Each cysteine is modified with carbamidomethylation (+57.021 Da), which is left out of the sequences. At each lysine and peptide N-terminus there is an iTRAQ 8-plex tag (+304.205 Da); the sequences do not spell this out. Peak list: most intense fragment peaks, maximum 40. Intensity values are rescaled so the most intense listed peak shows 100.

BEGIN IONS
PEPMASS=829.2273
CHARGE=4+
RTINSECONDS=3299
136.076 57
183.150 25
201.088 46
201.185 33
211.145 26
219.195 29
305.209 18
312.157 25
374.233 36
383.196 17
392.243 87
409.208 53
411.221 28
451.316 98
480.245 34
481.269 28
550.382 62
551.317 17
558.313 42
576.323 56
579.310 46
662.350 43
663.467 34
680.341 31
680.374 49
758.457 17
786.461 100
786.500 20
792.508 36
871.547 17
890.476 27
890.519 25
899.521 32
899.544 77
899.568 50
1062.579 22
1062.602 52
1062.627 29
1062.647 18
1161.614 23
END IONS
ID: SPSPLLYPPVDAVTPLAEAEAVELVK
Confidence in the match: very likely, 90%
Calculated mass: 3312.8682 Da; Matched intensity: 57%; Bonds covered: 9 of 25; Protein match: Proteasome subunit beta (Ahy_A02g006243, A0A445E9A2); Taxon: Arachis hypogaea; Order taken from the database: P2-S3, P4-L5, P8-V22
Peak annotations: 136.076 is imm. Y, 305.209 is whole tag, 392.243 is b1, 409.208 is PPVD internal, 411.221 is PLAE internal, 451.316 is y1, 480.245 is PPVDA internal, 550.382 is y2, 558.313 is b3-H2O, 576.323 is b3, 579.310 is PPVDAV internal, 663.467 is y3, 786.461 is b5, 792.508 is y4, 871.547 is a6, 899.544 is b6, 1062.602 is b7

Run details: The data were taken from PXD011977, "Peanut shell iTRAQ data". The material is from Arachis hypogaea. Sample details: run type: fraction series; material: shell; extract: high-pH reversed-phase peptide fraction; itraq channels: mixed treatment conditions. Protein digestion was performed with trypsin. Mass spectrometer used: TripleTOF 5600.